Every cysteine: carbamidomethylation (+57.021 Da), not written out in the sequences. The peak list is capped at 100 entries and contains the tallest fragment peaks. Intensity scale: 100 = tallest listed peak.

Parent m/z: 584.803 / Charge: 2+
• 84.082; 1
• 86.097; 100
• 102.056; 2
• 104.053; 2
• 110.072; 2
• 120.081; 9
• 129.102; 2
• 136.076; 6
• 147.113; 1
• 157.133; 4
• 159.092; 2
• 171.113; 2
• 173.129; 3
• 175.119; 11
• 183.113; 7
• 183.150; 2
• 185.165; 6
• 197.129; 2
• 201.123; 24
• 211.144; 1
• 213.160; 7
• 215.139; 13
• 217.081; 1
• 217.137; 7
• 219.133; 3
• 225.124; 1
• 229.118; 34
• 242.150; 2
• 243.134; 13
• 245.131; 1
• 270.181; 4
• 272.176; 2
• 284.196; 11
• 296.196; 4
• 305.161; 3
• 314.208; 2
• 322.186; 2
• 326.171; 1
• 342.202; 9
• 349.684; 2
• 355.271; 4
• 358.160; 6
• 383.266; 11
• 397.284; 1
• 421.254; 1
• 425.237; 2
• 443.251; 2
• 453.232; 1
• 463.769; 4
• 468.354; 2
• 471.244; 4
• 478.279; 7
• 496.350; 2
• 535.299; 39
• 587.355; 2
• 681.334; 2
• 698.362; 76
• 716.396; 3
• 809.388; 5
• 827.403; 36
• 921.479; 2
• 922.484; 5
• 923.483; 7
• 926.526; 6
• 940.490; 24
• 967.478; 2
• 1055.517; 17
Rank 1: LDLEYGGVFR - 0.99
Modified residues: none
Formula: C54H81N13O16
Bond coverage: 9 of 9
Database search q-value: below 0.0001
Residues the ladder does not order: none
Fragment ions:
m/z 86.097: imm. L/I
m/z 102.056: imm. E
m/z 120.081: imm. F
m/z 136.076: imm. Y
m/z 175.119: y1
m/z 201.123: a2
m/z 215.139: internal-LE-CO
m/z 225.124: internal-LE-H2O
m/z 229.118: b2
m/z 243.134: internal-LE
m/z 305.161: y2-NH3
m/z 314.208: a3
m/z 322.186: y2
m/z 342.202: b3
m/z 349.684: y6++
m/z 358.160: internal-DLE
m/z 421.254: y3
m/z 443.251: a4
m/z 453.232: b4-H2O
m/z 471.244: b4
m/z 478.279: y4
m/z 535.299: y5
m/z 681.334: y6-NH3
m/z 698.362: y6
m/z 809.388: y7-H2O
m/z 827.403: y7
m/z 922.484: y8-H2O
m/z 940.490: y8
m/z 1055.517: y9

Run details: Organism of origin: Methylocystis hydrogenophila. Recorded for this sample: strain: SC2; material: cells. The proteins had been digested by trypsin. Acquisition instrument: Q Exactive.